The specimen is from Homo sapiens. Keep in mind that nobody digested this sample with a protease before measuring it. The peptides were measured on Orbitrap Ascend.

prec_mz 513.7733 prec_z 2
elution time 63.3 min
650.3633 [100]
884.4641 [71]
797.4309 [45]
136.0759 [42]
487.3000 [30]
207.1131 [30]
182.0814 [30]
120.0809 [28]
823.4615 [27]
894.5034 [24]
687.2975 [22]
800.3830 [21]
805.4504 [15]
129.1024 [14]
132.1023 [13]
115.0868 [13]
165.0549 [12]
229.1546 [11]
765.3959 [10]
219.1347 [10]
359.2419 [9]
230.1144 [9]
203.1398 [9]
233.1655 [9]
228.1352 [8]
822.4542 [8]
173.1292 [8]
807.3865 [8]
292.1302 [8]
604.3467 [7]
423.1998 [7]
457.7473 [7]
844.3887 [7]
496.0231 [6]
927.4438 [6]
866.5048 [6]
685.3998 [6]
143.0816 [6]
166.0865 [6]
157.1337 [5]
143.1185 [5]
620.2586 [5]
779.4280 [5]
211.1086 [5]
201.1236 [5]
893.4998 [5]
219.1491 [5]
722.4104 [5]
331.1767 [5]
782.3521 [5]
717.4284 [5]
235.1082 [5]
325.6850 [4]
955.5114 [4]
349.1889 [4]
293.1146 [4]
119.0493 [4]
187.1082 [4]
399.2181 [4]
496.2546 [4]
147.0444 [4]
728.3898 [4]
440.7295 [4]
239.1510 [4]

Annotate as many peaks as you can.
ion	m/z
y1 +L	132.1023
y2 +A	203.1398
y3 +R	359.2419
y4 +Q	487.3000
y5 +Y	650.3633
y5^2+	325.6850
y6 +F	797.4309
y6^2+	399.2181
y7 +S	884.4641
y8 +A	955.5114
b2 +AA	143.0816
b3 +S	230.1144
b7-NH3	807.3865
a2	115.0868
internal SF-CO	207.1131
internal SF	235.1082
internal YQ	292.1302
imm. F	120.0809
imm. Y	136.0759

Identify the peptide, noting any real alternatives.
{"AASFYQRAL": "very high"}